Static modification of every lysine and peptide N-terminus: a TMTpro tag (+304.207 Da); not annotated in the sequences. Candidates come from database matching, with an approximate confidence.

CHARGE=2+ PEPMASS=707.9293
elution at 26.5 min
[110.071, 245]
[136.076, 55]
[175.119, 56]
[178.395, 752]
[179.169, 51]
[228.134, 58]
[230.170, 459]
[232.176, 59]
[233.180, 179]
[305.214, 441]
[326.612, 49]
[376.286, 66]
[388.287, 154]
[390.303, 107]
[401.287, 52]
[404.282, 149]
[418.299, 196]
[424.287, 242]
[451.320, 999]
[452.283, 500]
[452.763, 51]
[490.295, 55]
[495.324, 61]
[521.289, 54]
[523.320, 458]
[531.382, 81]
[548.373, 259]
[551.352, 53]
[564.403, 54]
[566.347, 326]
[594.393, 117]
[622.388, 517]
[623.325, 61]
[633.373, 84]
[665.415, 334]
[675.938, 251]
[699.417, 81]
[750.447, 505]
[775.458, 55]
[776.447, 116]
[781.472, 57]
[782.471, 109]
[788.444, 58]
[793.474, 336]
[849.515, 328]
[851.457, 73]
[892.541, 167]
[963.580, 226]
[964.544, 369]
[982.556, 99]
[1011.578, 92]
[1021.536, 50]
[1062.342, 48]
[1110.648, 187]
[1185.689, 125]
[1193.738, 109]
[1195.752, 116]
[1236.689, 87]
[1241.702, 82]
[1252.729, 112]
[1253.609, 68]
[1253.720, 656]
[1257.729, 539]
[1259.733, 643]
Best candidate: FAVQVDK (99%)
Chemical formula: C53[13C]14H109N11[15N]4O17 | Calculated mass: 1413.8477 Da | Bonds covered: 6 of 6 | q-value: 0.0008 | Measured neutral mass: 1413.844 Da | Stretches of unproven order: none
Fragment annotation:
| m/z | ion |
|---|---|
| 451.32 | y1 |
| 622.39 | b3 |
| 750.45 | b4 |
| 452.28 | b1 |
| 523.32 | b2 |
| 305.21 | cleaved tag |
| 964.54 | b6 |
| 793.47 | y4 |
| 665.42 | y3 |
| 849.52 | b5 |
| 566.35 | y2 |
| 424.29 | a1 |
| 963.58 | y6 |
| 892.54 | y5 |
| 594.39 | a3 |
| 776.45 | y4-NH3 |
| 699.42 | p-NH3 2+ |
| 495.32 | a2 |
| 228.13 | int VQ |
| 775.46 | y4-H2O |

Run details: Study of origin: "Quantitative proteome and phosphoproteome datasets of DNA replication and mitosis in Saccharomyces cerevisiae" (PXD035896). In terms of species, the sample is from Saccharomyces cerevisiae. Experimental condition: strain: W303; material: cells; genotype: wild type; medium: YEPD (yeast extract, peptone, glucose); method: TMT isobaric labelling. Protease for the digest: trypsin. The peptide ions were fragmented by HCD.